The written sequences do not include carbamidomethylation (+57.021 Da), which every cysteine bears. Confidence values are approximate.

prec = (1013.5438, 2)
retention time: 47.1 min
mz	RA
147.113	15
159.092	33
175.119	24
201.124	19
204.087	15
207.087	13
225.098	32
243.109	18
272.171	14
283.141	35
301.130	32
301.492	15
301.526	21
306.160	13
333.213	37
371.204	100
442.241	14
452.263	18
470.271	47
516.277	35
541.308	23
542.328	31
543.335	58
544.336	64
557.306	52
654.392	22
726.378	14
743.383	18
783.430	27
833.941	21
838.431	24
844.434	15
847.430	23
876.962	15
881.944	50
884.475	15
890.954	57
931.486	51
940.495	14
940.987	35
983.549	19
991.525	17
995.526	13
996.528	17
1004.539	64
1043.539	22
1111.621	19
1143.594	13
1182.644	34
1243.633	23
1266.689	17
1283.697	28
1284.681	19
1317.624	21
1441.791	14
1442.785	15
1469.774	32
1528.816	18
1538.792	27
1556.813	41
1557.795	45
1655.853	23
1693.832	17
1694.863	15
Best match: RVDAVIETVGAATWSHSVK - secure
Modifications: none
Molecular formula: C89H144N26O28
Calculated mass: 2025.0643 Da
Error: +4.3 ppm
Share of listed intensity explained: 64%
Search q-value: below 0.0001
Taxon: Streptomyces peucetius
Matched peaks: 147.113 is y1, 159.092 is imm W, 201.124 is internal-TV, 207.087 is internal-SH-H2O, 225.098 is internal-SH, 333.213 is y3, 371.204 is b3, 442.241 is b4, 452.263 is y4-H2O, 470.271 is y4, 541.308 is b5, 557.306 is y5, 654.392 is b6, 726.378 is b14-H2O^2, 743.383 is y6, 783.430 is b7, 838.431 is b16-H2O^2, 844.434 is y7, 847.430 is b16^2, 876.962 is y17-H2O^2, 881.944 is b17-H2O^2, 884.475 is b8, 890.954 is b17^2, 931.486 is b18-H2O^2, 940.495 is b18^2, 983.549 is b9, 1004.539 is p-H2O^2, 1043.539 is y10, 1111.621 is b11, 1182.644 is b12, 1243.633 is y12, 1266.689 is b13-NH3, 1283.697 is b13, 1469.774 is b14, 1528.816 is a15, 1538.792 is b15-H2O, 1556.813 is b15, 1655.853 is y16

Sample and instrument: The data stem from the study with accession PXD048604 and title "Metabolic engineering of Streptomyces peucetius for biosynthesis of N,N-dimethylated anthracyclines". Sample species: Streptomyces peucetius subsp. caesius. The digestion used trypsin. Data were collected with HCD fragmentation on Q Exactive HF.